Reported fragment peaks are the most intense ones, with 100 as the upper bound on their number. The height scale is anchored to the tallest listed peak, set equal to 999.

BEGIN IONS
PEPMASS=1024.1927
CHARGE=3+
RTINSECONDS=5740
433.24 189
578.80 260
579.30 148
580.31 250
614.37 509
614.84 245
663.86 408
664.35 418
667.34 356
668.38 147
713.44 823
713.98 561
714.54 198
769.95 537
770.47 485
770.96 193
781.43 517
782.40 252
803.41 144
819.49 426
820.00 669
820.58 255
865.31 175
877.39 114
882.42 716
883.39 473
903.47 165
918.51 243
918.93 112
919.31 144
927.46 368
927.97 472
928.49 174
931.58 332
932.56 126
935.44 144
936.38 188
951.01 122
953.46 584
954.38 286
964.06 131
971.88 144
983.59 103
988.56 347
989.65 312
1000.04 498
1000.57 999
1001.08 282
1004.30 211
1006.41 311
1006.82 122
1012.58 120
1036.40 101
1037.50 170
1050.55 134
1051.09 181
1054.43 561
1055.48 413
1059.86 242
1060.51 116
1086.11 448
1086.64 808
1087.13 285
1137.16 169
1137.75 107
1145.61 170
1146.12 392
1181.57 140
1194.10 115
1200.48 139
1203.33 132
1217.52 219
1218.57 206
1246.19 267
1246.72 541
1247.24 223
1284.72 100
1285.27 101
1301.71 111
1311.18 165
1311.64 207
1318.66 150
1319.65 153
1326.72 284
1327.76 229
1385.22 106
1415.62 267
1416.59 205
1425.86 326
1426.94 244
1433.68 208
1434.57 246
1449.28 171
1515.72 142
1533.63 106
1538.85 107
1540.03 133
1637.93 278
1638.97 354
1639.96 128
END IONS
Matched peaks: 433.24 -> y3; 580.31 -> y4; 667.34 -> y5; 668.38 -> y5 isotope; 769.95 -> b13^2; 781.43 -> y6; 782.40 -> y6 isotope; 803.41 -> b4; 819.49 -> b14^2; 882.42 -> y7; 883.39 -> y7 isotope; 918.51 -> b16-18^2; 927.97 -> b16^2; 931.58 -> b6; 932.56 -> b6 isotope; 935.44 -> y8-18; 953.46 -> y8; 954.38 -> y8 isotope; 988.56 -> b7; 1000.04 -> b17-18^2; 1037.50 -> y9-17; 1050.55 -> b18-18^2; 1054.43 -> y9; 1055.48 -> y9 isotope; 1059.86 -> b18^2; 1086.11 -> b19-18^2; 1145.61 -> b20^2; 1217.52 -> y10; 1218.57 -> y10 isotope; 1246.19 -> b22^2; 1318.66 -> y11; 1319.65 -> b23^2; 1326.72 -> b11; 1327.76 -> b11 isotope; 1415.62 -> y12-18; 1425.86 -> b12; 1426.94 -> b12 isotope; 1433.68 -> y12; 1515.72 -> y13-17; 1538.85 -> b13; 1637.93 -> b14
Candidate sequences:
1. [+304.2071]-LEQQGAGPAAVVLVDTYTATNSFEER [0.99]
PTMs: a TMTpro tag on the N-terminus | Theoretical neutral mass: 3069.5579 Da | Mass error: -0.5 ppm | Share of listed intensity explained: 45% | Protein: Malonyl CoA-acyl carrier protein transacylase (KY5_7338, A0A291QLG2) | Protein positions: 3641-3666 | Protein's organism: Streptomyces formicae | Neutral mass: 3069.556 Da | Stretches of unproven order: L1-Q4, G5-A6, P8-V11, E24-R26

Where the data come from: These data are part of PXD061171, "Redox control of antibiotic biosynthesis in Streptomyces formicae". The origin of the sample is Streptomyces formicae. Recorded for this sample: material: whole-cell biomass; medium: SFM agar; time: 5 days growth. Cleavage enzyme: trypsin. Fragmentation: CID; instrument: Orbitrap Eclipse. Expect fragment mass errors of up to 0.5 m/z.